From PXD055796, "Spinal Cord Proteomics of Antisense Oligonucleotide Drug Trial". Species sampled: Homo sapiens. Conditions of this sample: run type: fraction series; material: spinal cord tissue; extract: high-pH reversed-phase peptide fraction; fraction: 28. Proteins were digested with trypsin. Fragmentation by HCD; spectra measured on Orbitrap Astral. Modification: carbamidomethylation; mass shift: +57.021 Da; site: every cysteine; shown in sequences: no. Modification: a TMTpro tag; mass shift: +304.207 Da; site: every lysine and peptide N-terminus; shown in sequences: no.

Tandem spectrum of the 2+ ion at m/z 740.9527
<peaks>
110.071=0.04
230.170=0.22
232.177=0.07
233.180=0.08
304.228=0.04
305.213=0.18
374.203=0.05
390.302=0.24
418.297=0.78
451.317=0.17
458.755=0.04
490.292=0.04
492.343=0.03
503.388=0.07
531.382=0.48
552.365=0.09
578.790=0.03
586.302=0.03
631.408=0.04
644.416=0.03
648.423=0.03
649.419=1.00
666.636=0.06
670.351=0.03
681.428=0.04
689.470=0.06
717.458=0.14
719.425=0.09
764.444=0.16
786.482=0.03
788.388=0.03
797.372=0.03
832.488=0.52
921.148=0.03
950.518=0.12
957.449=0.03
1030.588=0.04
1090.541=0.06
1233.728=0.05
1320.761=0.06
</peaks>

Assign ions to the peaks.
m/z 451.32: y1
m/z 552.37: y2
m/z 649.42: y3
m/z 764.44: y4
m/z 950.52: y5
m/z 418.30: b1
m/z 531.38: b2
m/z 717.46: b3
m/z 832.49: b4
m/z 1030.59: b6
m/z 631.41: y3-H2O
m/z 390.30: a1
m/z 503.39: a2
m/z 689.47: a3
m/z 305.21: cleaved tag

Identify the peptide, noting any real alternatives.
LLWDPTK
Match confidence: 99%

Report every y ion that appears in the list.
y1, y2, y3, y4 and y5.

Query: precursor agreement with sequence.
Calculated m/z 740.9546 implies an error of -2.6 ppm.

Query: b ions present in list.
b1, b2, b3, b4 and b6.

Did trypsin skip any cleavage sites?
None.